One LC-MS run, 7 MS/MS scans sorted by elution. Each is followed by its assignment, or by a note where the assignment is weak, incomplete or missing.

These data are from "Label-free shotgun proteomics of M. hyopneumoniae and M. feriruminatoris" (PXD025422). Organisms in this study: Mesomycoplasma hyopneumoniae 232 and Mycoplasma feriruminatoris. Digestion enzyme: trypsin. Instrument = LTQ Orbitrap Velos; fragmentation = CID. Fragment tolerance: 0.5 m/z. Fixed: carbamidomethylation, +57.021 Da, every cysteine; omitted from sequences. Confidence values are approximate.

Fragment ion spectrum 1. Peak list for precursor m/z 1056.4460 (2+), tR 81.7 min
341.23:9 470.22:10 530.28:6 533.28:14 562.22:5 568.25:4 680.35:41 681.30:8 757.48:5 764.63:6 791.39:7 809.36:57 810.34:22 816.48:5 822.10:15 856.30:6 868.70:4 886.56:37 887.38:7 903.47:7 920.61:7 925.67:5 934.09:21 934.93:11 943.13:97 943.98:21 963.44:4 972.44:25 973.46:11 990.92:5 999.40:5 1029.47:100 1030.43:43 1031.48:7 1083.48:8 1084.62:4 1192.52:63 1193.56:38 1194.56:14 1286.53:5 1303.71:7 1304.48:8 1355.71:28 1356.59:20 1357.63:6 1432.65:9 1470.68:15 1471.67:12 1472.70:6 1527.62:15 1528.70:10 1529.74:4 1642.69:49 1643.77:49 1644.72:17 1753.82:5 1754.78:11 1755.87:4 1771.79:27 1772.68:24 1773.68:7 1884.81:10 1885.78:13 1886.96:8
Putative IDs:
1. NILEN(deam)GDYYGYEFNEDR, confident
Calculated monoisotopic mass: 2110.8756 Da
What each peak is:
- b3, 341.23
- b4, 470.22
- y4, 533.28
- b5-NH3, 568.25
- y5, 680.35
- y5 iso1, 681.30
- b7, 757.48
- y12²⁺, 764.63
- y6-H2O, 791.39
- y6, 809.36
- y6 iso1, 810.34
- y13²⁺, 822.10
- y14²⁺, 886.56
- b8-NH3, 903.47
- b8, 920.61
- y15-H2O²⁺, 934.09
- y15²⁺, 943.13
- y7, 972.44
- y7 iso1, 973.46
- y16²⁺, 999.40
- y8, 1029.47
- y8 iso1, 1030.43
- b9, 1083.48
- b9 iso1, 1084.62
- y9, 1192.52
- y9 iso1, 1193.56
- b11-NH3, 1286.53
- b11, 1303.71
- y10, 1355.71
- y10 iso1, 1356.59
- b12, 1432.65
- y11, 1470.68
- y11 iso1, 1471.67
- y12, 1527.62
- y12 iso1, 1528.70
- y13, 1642.69
- y13 iso1, 1643.77
- y14-H2O, 1753.82
- y14-NH3, 1754.78
- y14-NH3 iso1, 1755.87
- y14, 1771.79
- y14 iso1, 1772.68
- y15, 1884.81
- y15 iso1, 1885.78

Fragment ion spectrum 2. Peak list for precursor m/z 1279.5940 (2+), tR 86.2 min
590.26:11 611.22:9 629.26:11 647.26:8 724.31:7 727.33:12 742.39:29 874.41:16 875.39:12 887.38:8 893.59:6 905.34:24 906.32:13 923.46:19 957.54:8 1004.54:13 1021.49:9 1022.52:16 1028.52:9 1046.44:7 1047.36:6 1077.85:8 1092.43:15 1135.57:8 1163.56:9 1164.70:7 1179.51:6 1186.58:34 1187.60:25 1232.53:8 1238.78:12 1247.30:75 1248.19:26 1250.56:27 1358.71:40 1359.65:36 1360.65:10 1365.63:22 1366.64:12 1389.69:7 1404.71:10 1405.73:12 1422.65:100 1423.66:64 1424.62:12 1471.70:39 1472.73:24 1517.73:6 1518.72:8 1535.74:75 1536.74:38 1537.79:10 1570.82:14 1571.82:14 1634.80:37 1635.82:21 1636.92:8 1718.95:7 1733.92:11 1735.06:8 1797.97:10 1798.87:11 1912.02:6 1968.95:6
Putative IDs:
1. SLSDEDLYVIGDSAAM(ox)FHNVTEK with an M+1 precursor, confident
Calculated monoisotopic mass: 2556.1690 Da
What each peak is:
- y5, 590.26
- b6-H2O, 629.26
- b6, 647.26
- y6, 727.33
- b7-H2O, 742.39
- y7, 874.41
- b8-H2O, 905.34
- b8-H2O iso1, 906.32
- b8, 923.46
- y8, 1021.49
- b9, 1022.52
- y9, 1092.43
- b10, 1135.57
- y10, 1163.56
- y10 iso1, 1164.70
- y21²⁺, 1179.51
- y11-H2O, 1232.53
- y11, 1250.56
- y12, 1365.63
- y12 iso1, 1366.64
- y13-H2O, 1404.71
- y13, 1422.65
- y13 iso1, 1423.66
- y14-H2O, 1517.73
- b15-H2O or y14-NH3, 1518.72
- y14, 1535.74
- y15, 1634.80
- y15 iso1, 1635.82
- y16, 1797.97
- y16 iso1, 1798.87

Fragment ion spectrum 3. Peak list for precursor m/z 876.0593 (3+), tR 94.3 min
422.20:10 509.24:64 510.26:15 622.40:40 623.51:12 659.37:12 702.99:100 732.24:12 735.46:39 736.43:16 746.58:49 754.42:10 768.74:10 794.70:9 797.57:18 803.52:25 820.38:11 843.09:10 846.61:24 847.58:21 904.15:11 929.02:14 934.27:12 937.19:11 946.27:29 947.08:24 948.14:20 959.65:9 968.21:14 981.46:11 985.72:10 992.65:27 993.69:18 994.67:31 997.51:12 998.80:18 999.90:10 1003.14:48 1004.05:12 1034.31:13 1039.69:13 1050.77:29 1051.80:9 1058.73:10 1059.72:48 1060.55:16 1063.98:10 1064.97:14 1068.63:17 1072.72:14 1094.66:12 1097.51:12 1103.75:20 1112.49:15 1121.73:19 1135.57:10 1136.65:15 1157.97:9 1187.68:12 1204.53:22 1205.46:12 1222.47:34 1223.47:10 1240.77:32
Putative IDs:
1. N(deam)SSNSGGSQNSNSPWEQEIISQFK, leaning
2. NSSN(deam)SGGSQNSNSPWEQEIISQFK, doubtful
3. NSSNSGGSQ(deam)NSNSPWEQEIISQFK, doubtful
The peaks do not settle the modification site.
What each peak is under the best match:
- y3, 422.20
- y4, 509.24
- y4 iso1, 510.26
- y5, 622.40
- y5 iso1, 623.51
- y11²⁺, 702.99
- y6, 735.46
- y6 iso1, 736.43
- y12²⁺, 746.58
- y13²⁺, 803.52
- b9, 820.38
- y15²⁺, 904.15
- y16²⁺, 968.21
- y8, 992.65
- y8 iso1, 993.69
- b19²⁺, 1003.14
- b20²⁺, 1059.72
- y19²⁺, 1068.63
- y9, 1121.73
- b13, 1222.47
- b13 iso1, 1223.47
- b23²⁺, 1240.77

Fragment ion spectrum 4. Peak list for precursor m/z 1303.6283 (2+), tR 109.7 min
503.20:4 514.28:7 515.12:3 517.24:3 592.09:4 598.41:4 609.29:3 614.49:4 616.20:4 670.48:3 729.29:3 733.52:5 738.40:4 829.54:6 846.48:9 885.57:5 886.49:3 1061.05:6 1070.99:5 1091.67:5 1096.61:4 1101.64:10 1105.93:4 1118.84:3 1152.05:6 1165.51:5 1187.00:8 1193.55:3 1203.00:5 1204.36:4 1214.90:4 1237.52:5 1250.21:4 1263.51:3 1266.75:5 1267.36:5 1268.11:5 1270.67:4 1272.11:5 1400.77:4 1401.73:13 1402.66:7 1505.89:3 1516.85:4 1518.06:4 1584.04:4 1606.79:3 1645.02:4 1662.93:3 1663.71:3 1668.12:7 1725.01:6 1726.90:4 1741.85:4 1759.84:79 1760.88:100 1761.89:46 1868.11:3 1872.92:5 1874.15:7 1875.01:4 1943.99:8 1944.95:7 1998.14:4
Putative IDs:
1. LVSQSFAIPFDGEITDFEAEDFK with an M+1 precursor, confident
Calculated monoisotopic mass: 2604.2272 Da
What each peak is:
- y5, 609.29
- b7, 733.52
- y6, 738.40
- b8-NH3, 829.54
- b8, 846.48
- y7, 885.57
- y7 iso1, 886.49
- y9, 1101.64
- y12, 1400.77
- y14, 1662.93
- y15-H2O, 1741.85
- y15, 1759.84
- y15 iso1, 1760.88
- b17, 1868.11
- y16, 1872.92
- y17, 1943.99
- y17 iso1, 1944.95

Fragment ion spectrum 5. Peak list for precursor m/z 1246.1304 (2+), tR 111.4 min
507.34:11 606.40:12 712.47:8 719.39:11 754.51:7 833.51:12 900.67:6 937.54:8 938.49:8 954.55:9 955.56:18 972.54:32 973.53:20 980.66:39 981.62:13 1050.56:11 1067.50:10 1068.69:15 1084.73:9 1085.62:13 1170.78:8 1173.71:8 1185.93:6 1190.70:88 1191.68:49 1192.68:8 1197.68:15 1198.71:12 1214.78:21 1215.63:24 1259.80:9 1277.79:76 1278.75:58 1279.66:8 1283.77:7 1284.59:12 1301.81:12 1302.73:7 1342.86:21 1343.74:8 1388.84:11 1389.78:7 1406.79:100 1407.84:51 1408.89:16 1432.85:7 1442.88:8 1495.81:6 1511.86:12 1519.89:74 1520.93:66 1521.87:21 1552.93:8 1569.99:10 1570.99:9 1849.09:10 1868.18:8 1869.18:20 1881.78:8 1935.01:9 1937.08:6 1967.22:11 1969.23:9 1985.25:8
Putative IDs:
1. TNIIDSDNVIESPIFNIVNMDK, fairly confident
Calculated monoisotopic mass: 2490.2312 Da
What each peak is:
- y4, 507.34
- y5, 606.40
- y6, 719.39
- y7, 833.51
- b9-H2O, 954.55
- b9-NH3, 955.56
- b9, 972.54
- b9 iso1, 973.53
- y8, 980.66
- y8 iso1, 981.62
- b10-H2O, 1067.50
- b10-NH3, 1068.69
- b10, 1085.62
- y10-NH3, 1173.71
- y10, 1190.70
- y10 iso1, 1191.68
- b11-NH3, 1197.68
- b11-NH3 iso1, 1198.71
- b11, 1214.78
- y11-H2O, 1259.80
- y11, 1277.79
- y11 iso1, 1278.75
- b12-H2O, 1283.77
- b12, 1301.81
- b12 iso1, 1302.73
- y12-H2O, 1388.84
- y12, 1406.79
- y12 iso1, 1407.84
- b14, 1511.86
- y13, 1519.89
- y13 iso1, 1520.93
- y17, 1935.01
- b18, 1985.25

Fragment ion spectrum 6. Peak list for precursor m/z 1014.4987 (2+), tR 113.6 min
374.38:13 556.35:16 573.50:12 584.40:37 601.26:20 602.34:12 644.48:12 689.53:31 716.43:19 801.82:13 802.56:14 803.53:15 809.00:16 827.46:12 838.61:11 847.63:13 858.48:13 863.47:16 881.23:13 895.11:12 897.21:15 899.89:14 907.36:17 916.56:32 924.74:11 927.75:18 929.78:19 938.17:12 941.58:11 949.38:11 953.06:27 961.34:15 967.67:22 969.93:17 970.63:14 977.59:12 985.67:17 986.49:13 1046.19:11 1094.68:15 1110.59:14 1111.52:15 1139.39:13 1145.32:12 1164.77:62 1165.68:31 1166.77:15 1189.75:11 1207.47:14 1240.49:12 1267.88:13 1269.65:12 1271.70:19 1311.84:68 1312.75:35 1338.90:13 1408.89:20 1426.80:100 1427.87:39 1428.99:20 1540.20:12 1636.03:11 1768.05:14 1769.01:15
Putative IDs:
1. CVNNIDFFTNLSDLINK with an M+1 precursor, confident
Calculated monoisotopic mass: 2025.9830 Da
What each peak is:
- y3, 374.38
- b5-NH3 or y5-H2O, 584.40
- b5, 601.26
- y6, 689.53
- b6, 716.43
- y7, 802.56
- b7, 863.47
- y8, 916.56
- b9, 1111.52
- y10, 1164.77
- y10 iso1, 1165.68
- y11, 1311.84
- y11 iso1, 1312.75
- y12, 1426.80
- y12 iso1, 1427.87
- y15, 1768.05
- y15 iso1, 1769.01

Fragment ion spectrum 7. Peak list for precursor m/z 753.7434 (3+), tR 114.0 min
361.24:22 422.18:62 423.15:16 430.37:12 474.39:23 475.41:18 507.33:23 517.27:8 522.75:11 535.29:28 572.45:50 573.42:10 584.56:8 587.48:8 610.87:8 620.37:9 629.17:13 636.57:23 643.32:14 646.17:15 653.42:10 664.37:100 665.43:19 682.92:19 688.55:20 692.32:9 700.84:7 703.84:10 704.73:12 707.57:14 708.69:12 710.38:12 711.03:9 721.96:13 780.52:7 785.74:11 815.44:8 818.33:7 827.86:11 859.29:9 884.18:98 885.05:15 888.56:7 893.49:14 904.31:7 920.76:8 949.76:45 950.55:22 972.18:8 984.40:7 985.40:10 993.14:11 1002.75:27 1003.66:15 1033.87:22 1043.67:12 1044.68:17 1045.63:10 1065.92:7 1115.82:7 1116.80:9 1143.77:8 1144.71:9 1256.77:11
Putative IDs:
1. TPGFSGAQLANVINEATLLSVR with an M+1 precursor, fairly confident
2. TPGFSGAQLANVIN(deam)EATLLSVR, doubtful
The extra dalton could be deamidation or an isotope peak.
Calculated monoisotopic mass: 2257.2066 Da
What each peak is under the best match:
- y3, 361.24
- y4, 474.39
- b11²⁺, 522.75
- b12²⁺, 572.45
- y5, 587.48
- b13²⁺, 629.17
- y6, 688.55
- y13²⁺, 700.84
- b18-H2O²⁺, 884.18
- y8, 888.56
- b19²⁺, 949.76
- b20²⁺ or y19-H2O²⁺, 993.14
- y9, 1002.75
- y9 iso1, 1003.66
- b21-H2O²⁺, 1033.87
- b11, 1044.68
- b11 iso1, 1045.63
- y10, 1115.82
- b12, 1143.77
- b13, 1256.77